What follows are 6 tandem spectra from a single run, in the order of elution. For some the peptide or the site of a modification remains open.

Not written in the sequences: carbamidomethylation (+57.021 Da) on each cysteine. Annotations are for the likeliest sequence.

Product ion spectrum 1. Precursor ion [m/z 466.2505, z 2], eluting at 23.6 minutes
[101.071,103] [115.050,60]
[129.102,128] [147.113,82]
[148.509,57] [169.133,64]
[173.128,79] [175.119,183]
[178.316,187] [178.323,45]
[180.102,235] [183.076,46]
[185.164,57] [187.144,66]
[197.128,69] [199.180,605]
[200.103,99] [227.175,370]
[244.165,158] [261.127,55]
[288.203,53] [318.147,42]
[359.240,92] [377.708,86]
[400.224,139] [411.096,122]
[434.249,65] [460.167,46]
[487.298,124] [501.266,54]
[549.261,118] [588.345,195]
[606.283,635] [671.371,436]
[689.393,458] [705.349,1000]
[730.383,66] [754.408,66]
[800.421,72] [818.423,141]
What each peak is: 147.113 is y1 | 244.165 is y2 | 501.266 is y4 | 671.371 is y6 | 261.127 is b2 | 318.147 is b3 | 129.102 is y1-18 | 754.408 is y7-64 | 197.128 is b2-64 | 434.249 is precursor-64^2 | 101.071 is imm(Q)
Interpretation: LM[Oxidation]GLEQPK (confidence 0.90)
Modified residues: oxidation on M2; Precursor mass error: +2.1 ppm; Intensity explained: 19%

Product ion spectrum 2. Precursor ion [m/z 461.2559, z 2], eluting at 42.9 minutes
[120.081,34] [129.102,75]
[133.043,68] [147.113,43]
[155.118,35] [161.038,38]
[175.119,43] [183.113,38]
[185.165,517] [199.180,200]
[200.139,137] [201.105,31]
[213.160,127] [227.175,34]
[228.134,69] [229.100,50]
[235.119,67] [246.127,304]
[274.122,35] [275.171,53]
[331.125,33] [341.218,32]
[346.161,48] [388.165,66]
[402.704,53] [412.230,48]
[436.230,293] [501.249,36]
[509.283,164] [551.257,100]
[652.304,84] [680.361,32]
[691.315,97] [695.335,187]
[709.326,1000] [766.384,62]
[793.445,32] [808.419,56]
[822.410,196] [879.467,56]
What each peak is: 147.113 is y1 | 695.335 is y6 | 808.419 is y7 | 227.175 is b2 | 341.218 is b3 | 129.102 is y1-18 | 200.139 is y2-18 | 199.180 is a2 | 120.081 is imm(F)
Interpretation: LINTDFAK (confidence 0.90)
Modified residues: none; Precursor mass error: +0.6 ppm; Intensity explained: 17%
Looks chimeric with: CINLLEQPHAGK (3+, m/z 460.57): 274.122 is b2 | 275.171 is y3 | 388.165 is b3 | 412.230 is y4 | 501.249 is b4 | 509.283 is y5 | 766.384 is y7 | 879.467 is y8

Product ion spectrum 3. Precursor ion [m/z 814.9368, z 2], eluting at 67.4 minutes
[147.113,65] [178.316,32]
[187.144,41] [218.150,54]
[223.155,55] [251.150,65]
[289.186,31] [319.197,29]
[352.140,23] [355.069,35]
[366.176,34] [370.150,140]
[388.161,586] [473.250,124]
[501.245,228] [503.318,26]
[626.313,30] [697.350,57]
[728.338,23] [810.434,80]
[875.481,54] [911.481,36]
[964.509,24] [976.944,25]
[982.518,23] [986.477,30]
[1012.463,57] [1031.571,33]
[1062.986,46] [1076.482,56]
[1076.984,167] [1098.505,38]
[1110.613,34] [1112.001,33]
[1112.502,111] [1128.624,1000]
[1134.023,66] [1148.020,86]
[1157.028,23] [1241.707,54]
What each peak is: 147.113 is y1 | 218.150 is y2 | 319.197 is y3 | 503.318 is y5 | 875.481 is y9 | 1031.571 is y11 | 1128.624 is y12 | 1241.707 is y13 | 388.161 is b3 | 501.245 is b4 | 1110.613 is y12-18 | 370.150 is b3-18 | 473.250 is a4 | 223.155 is int HI-28 | 251.150 is int HI
Interpretation: YSHIPGVGSVEAITAK (confidence 0.99)
Modified residues: none; Precursor mass error: +1.3 ppm; Intensity explained: 68%

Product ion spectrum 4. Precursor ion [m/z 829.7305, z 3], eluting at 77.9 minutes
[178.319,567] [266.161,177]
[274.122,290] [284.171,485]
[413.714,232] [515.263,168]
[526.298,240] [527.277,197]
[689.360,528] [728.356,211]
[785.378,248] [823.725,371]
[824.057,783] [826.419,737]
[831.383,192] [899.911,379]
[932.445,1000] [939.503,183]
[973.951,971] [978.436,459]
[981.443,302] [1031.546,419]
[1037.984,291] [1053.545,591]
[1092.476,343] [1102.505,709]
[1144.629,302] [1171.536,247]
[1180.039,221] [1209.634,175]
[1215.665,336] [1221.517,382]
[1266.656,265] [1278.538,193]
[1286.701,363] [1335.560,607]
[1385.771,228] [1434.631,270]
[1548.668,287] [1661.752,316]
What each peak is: 284.171 is y2 | 526.298 is y4 | 689.360 is y5 | 826.419 is y6 | 413.714 is y6^2 | 939.503 is y7 | 1053.545 is y8 | 527.277 is y8^2 | 1209.634 is y10 | 1266.656 is y11 | 728.356 is b6 | 785.378 is b7 | 932.445 is b8 | 1092.476 is b9 | 1221.517 is b10 | 1278.538 is b11 | 1335.560 is b12 | 1434.631 is b13 | 1548.668 is b14 | 1661.752 is b15 | 831.383 is b15^2 | 899.911 is b16^2 | 981.443 is b17^2 | 1037.984 is b18^2 | 1102.505 is b19^2 | 266.161 is y2-18 | 823.725 is precursor-18^3 | 824.057 is precursor-17^3
Interpretation: DLVRDEGFCEGGVNIHYLEHK (confidence 0.99)
Modified residues: only the fixed ones; Precursor mass error: +1.9 ppm; Intensity explained: 70%
Looks chimeric with: ICVAALNQSNIGAVTK (2+, m/z 829.95): 274.122 is b2 | 515.263 is b5 | 1031.546 is y10 | 1144.629 is y11 | 1215.665 is y12 | 1286.701 is y13 | 1385.771 is y14

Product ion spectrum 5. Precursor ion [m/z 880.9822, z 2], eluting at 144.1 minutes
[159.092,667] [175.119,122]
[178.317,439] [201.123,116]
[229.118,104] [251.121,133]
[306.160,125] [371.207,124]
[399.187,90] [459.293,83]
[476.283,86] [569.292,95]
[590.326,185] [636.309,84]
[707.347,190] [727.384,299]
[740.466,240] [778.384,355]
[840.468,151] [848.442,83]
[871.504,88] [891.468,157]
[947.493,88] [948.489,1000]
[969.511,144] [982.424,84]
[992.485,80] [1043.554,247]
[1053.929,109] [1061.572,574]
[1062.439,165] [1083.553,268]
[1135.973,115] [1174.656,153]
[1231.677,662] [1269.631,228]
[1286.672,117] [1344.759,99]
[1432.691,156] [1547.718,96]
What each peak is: 175.119 is y1 | 636.309 is y5 | 707.347 is y6 | 778.384 is y7 | 891.468 is y8 | 948.489 is y9 | 1061.572 is y10 | 1174.656 is y11 | 1231.677 is y12 | 1344.759 is y13 | 229.118 is b2 | 1043.554 is y10-18 | 399.187 is b4-18 | 569.292 is b6-18 | 201.123 is a2
Interpretation: EVTSLGLLGIAAFEGQR (confidence 0.99)
Modified residues: none; Precursor mass error: +1.7 ppm; Intensity explained: 48%
Looks chimeric with: LAWFCDDDADYWNELHNSLTR (3+, m/z 881.05): 371.207 is b3 | 476.283 is y4 | 590.326 is y5 | 727.384 is y6 | 840.468 is y7 | 969.511 is y8 | 1083.553 is y9 | 1269.631 is y10 | 1432.691 is y11 | 1547.718 is y12

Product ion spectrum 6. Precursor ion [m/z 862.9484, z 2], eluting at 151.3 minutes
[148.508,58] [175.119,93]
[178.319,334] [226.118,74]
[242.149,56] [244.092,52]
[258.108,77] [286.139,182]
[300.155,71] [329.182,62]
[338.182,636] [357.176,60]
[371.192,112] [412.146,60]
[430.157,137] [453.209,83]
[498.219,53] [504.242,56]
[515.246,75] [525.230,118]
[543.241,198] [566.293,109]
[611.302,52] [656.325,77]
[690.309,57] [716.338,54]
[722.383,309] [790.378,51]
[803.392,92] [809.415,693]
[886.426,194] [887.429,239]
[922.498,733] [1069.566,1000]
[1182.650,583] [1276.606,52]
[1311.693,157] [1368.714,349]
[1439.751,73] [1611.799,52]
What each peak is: 175.119 is y1 | 338.182 is y2 | 453.209 is y3 | 566.293 is y4 | 722.383 is y6 | 809.415 is y7 | 922.498 is y8 | 1069.566 is y9 | 1182.650 is y10 | 1311.693 is y11 | 1368.714 is y12 | 1439.751 is y13 | 1611.799 is y15 | 286.139 is b3 | 357.176 is b4 | 543.241 is b6 | 656.325 is b7 | 803.392 is b8 | 525.230 is b6-18 | 329.182 is a4 | 515.246 is a6 | 244.092 is int GDA | 258.108 is int AGE | 300.155 is int GEL | 371.192 is int AGEL
Interpretation: IGDAGELFLSGVLDYR (confidence 0.55); or LGDAGELFLSGVLDYR (confidence 0.20); or LGDAGELFISGVLDYR (confidence 0.20)
I/L variants: identical fragment masses.

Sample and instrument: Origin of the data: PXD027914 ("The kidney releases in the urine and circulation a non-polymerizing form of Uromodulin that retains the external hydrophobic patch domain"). Proteins were digested with trypsin. Method used for fragmentation: HCD.